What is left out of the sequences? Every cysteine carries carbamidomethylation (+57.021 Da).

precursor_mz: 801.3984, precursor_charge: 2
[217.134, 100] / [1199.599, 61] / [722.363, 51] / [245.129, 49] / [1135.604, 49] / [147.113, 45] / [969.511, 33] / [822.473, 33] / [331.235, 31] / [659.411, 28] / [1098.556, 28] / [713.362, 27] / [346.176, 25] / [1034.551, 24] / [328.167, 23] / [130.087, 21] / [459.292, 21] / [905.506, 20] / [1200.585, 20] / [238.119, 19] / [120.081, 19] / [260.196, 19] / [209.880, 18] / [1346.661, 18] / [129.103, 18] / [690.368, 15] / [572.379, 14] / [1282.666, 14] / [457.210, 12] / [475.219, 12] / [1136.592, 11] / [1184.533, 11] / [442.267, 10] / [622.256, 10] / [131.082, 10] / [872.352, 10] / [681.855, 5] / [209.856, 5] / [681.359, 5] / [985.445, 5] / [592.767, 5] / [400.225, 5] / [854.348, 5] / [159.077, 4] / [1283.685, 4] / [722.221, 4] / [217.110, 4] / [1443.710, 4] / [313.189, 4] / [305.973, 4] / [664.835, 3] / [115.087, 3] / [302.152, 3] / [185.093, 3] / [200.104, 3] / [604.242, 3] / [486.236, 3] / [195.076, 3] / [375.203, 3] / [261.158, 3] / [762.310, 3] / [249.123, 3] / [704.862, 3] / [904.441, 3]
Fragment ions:
- 147.113: y1
- 260.196: y2
- 331.235: y3
- 459.292: y4
- 572.379: y5
- 659.411: y6
- 822.473: y7
- 969.511: y8
- 1098.556: y9
- 1199.599: y10
- 1346.661: y11
- 1443.710: y12
- 722.363: y12^2
- 159.077: b2
- 129.103: y1-18
- 130.087: y1-17
- 442.267: y4-17
- 905.506: y8-64
- 1034.551: y9-64
- 1135.604: y10-64
- 1282.666: y11-64
- 664.835: y11-18^2
- 690.368: y12-64^2
- 713.362: y12-18^2
- 238.119: b3-18
- 486.236: b5-18
- 762.310: b7-18
- 131.082: a2
- 185.093: internal SP
- 200.104: internal QA
- 217.134: internal PF-28
- 245.129: internal PF
- 249.123: internal FT
- 313.189: internal LQA
- 328.167: internal PFT-18
- 346.176: internal PFT
- 475.219: internal PFTE
- 622.256: internal PFTEM(+15.99)
- 120.081: immonium F
Best hit: ASPFTEM(+15.99)YSLQAIK - confident
PTMs: oxidation on M7
Chemical formula: C72H112N16O23S
Calculated mass: 1600.7807 Da
Mass error: +1.0 ppm
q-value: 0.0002
Precursor neutral mass: 1600.782 Da
Residues whose order the peaks leave open: A1-S2

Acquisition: The sample under study is from Clostridioides difficile 630. The sample: strain: 630; material: spores; extract: total spore proteins, urea 8 M. Protease for the digest: trypsin. Instrument and fragmentation method: Q Exactive HF, HCD.